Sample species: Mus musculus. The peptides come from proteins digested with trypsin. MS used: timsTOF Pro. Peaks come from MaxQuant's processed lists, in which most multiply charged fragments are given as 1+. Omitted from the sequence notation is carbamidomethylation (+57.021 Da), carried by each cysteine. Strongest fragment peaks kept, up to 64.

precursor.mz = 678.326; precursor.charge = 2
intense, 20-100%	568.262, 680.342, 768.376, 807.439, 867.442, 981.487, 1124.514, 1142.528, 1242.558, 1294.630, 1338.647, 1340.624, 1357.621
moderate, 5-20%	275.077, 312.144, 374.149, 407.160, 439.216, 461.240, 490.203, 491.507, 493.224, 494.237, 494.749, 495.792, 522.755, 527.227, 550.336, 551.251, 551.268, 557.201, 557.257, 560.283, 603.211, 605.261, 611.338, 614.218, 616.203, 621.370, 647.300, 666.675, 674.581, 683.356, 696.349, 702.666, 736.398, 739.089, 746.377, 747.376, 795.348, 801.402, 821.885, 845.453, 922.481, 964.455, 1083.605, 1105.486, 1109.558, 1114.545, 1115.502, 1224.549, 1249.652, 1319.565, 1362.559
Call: LTCNVSLEYEK
Confidence: 99%
PTMs: only the fixed ones | Elemental formula: C58H94N14O21S | Monoisotopic mass: 1354.6439 Da | Share of listed intensity explained: 25% | Cleavages seen: 6 of 10 | Measured neutral mass: 1354.637 Da | Specificity: one end was not made by the enzyme
Matched peaks:
- 374.149: CNV internal
- 439.216: y3
- 568.262: y4
- 768.376: y6
- 867.442: y7
- 964.455: y8-17
- 981.487: y8
- 1224.549: y10-18
- 1242.558: y10